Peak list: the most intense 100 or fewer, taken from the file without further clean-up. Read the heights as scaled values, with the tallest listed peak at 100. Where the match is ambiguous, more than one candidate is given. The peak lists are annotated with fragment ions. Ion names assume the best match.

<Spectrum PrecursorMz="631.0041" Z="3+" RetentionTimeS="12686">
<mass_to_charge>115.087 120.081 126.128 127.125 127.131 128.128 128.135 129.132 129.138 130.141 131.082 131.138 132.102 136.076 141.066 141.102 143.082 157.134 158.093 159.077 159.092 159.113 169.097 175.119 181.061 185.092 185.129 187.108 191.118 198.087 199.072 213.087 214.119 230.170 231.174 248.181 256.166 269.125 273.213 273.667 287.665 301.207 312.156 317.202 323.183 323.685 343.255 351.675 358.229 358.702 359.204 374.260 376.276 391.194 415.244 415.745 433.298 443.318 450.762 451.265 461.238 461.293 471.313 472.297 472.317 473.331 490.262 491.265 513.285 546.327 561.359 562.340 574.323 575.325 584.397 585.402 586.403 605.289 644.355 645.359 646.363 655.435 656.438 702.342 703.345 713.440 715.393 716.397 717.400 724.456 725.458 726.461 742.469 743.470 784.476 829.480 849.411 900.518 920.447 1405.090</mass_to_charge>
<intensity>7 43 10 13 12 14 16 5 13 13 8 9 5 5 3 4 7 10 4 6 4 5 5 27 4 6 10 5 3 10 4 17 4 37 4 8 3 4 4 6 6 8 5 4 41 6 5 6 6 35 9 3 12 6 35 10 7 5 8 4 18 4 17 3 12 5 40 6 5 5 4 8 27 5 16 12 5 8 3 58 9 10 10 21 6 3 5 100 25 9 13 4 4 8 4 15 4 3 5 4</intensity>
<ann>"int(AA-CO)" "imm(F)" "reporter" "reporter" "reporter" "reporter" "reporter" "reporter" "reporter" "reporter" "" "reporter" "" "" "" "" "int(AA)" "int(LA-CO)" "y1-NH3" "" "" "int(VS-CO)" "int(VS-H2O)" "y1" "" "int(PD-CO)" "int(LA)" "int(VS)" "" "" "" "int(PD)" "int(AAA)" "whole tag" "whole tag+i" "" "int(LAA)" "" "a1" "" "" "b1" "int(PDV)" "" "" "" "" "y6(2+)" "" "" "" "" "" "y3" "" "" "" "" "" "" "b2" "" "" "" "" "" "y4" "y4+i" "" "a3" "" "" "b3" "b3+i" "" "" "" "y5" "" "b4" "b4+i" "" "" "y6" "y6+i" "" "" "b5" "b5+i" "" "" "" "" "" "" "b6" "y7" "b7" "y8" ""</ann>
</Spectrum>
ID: [+229.1629]-AC[+57.0215]LAALAAAFPDVSER (prob. 0.99)
PTMs: a TMT 6/10/11-plex tag on the N-terminus and carbamidomethylation on C2
Molecular formula: C80[13C]4H136N21[15N]O25S
Calculated mass: 1889.9872 Da
Precursor mass error: +1.7 ppm
Share of listed intensity explained: 61%
Bond coverage: 14 of 15
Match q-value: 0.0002
From protein: CRAL-TRIO domain-containing protein (EMIHUDRAFT_357995, R1BMI0)
Position in protein: 15-30
Order not shown by the fragments: S14-E15

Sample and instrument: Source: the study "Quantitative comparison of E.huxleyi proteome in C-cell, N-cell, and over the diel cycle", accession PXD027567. Species of origin: Emiliania huxleyi. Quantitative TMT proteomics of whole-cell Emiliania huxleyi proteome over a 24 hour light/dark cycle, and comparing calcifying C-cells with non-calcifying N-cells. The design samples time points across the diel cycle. Proteolytic enzyme: trypsin. The fragmentation method was HCD, and the measurements were made on Q Exactive HF.